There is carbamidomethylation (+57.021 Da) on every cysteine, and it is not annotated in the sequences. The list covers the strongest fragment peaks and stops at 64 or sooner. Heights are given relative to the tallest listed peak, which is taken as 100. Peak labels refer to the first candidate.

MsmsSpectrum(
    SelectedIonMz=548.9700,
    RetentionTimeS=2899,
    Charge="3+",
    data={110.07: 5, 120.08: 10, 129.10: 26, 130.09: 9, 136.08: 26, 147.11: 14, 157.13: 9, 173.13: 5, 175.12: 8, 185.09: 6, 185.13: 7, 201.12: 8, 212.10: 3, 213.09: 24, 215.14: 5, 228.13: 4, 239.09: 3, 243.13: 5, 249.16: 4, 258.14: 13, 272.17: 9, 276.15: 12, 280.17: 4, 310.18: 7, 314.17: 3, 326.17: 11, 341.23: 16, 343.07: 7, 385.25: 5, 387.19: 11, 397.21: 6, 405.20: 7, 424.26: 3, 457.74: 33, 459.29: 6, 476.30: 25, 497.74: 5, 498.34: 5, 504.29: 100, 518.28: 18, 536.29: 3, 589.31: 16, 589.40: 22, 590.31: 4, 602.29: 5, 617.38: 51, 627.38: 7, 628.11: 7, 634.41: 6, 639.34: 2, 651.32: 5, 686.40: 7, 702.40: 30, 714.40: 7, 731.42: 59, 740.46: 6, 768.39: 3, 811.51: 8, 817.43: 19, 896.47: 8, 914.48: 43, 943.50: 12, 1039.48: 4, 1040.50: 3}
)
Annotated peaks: b4+ at 504.29, b6+ at 731.42, b5+ at 617.38, y8+ at 914.48, y8++ at 457.74, y6+ at 702.40, y1-H2O+ at 129.10, Imm-Y at 136.08, a4+ at 476.30, int PD at 213.09, y7+ at 817.43, y4+ at 518.28, y5+ at 589.31, b3+ at 341.23, y1+ at 147.11, y2-H2O+ at 258.14, b8+ at 943.50, y2+ at 276.15, int PDL at 326.17, y3-H2O+ at 387.19, y1-NH3+ at 130.09, int LA-CO at 157.13, y8-H2O+ at 896.47, b6-NH3+ at 714.40, y3+ at 405.20, int LA at 185.13, int PD-CO at 185.09, int PDLA at 397.21, int LE-CO at 215.14, int LE at 243.13, int IN at 228.13, int ALE at 314.17, int NP at 212.10, int PDLALE at 639.34
First choice: RLAYINPDLALEEK (prob. 99%)
Mods: none | Theoretical neutral mass: 1643.8883 Da | Mass error: -0.1 ppm | Bonds covered: 11 of 13 | Measured neutral mass: 1643.888 Da | Order not shown by the fragments: R1-A3

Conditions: Taxonomy: Homo sapiens. Spectra were acquired by HCD fragmentation.